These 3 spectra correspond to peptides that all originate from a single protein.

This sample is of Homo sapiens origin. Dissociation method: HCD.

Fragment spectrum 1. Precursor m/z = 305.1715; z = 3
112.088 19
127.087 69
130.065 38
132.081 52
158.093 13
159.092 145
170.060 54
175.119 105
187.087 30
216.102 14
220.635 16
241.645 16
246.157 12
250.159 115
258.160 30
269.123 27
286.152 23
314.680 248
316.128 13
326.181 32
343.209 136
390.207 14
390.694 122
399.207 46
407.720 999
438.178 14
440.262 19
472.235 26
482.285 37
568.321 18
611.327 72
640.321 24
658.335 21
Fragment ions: immonium R-NH3 at 112.09, y1-NH3 at 158.09, immonium W at 159.09, y1 at 175.12, y4-NH3^2+ at 241.65, y2 at 246.16, y4^2+ at 250.16, a2 at 258.16, b2 at 286.15, y5^2+ at 314.68, int(WE) at 316.13, y3-NH3 at 326.18, y3 at 343.21, y6-NH3^2+ at 399.21, y6^2+ at 407.72, y4-NH3 at 482.29, y5-NH3 at 611.33
Sequence: VWERPAR, probability 0.99

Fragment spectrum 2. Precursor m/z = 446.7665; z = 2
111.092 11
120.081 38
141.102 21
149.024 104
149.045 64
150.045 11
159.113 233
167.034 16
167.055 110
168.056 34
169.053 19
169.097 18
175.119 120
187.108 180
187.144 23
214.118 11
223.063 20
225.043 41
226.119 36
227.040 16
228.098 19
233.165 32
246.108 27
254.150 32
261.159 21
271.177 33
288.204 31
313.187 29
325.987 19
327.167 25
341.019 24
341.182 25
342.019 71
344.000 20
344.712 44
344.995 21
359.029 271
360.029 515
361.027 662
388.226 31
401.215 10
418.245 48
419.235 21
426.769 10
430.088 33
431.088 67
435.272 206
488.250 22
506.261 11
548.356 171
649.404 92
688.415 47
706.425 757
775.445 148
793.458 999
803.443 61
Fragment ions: immonium F at 120.08, a2 at 159.11, b2-H2O at 169.10, y1 at 175.12, b2 at 187.11, b3-H2O at 226.12, int(SGT-H2O) at 228.10, int(IF-CO) at 233.17, int(SGT) at 246.11, int(IF) at 261.16, y2-NH3 at 271.18, y2 at 288.20, b4-H2O at 327.17, y6-H2O^2+ at 344.71, y7-H2O^2+ at 388.23, y3-NH3 at 418.25, y3 at 435.27, y4 at 548.36, y5 at 649.40, y6-H2O at 688.42, y6 at 706.43, y7-H2O at 775.45, y7 at 793.46
Sequence: VSGTIFIR, probability 0.99

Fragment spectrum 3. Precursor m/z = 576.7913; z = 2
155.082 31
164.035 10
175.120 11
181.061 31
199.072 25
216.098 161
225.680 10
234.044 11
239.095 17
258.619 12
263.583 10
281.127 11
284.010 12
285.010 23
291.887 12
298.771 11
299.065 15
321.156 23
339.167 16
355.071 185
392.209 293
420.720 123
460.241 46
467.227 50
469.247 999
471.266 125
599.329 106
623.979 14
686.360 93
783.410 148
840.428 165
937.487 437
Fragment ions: int(PG) at 155.08, y1 at 175.12, b2-NH3 at 199.07, b2 at 216.10, int(PGPS) at 339.17, y8^2+ at 392.21, y9^2+ at 420.72, y10-H2O^2+ at 460.24, b5 at 467.23, y10^2+ at 469.25, y4 at 471.27, y6 at 599.33, y7 at 686.36, y8 at 783.41, y9 at 840.43, y10 at 937.49
Sequence: SQPGPSGAPAQR, probability 0.99

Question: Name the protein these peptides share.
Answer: Reticulophagy regulator 3 (RETREG3, Q86VR2).

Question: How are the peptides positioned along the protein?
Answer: VWERPAR (61-67), VSGTIFIR (149-156), SQPGPSGAPAQR (414-425).

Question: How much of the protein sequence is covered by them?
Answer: They cover 27 of 466 residues (6%).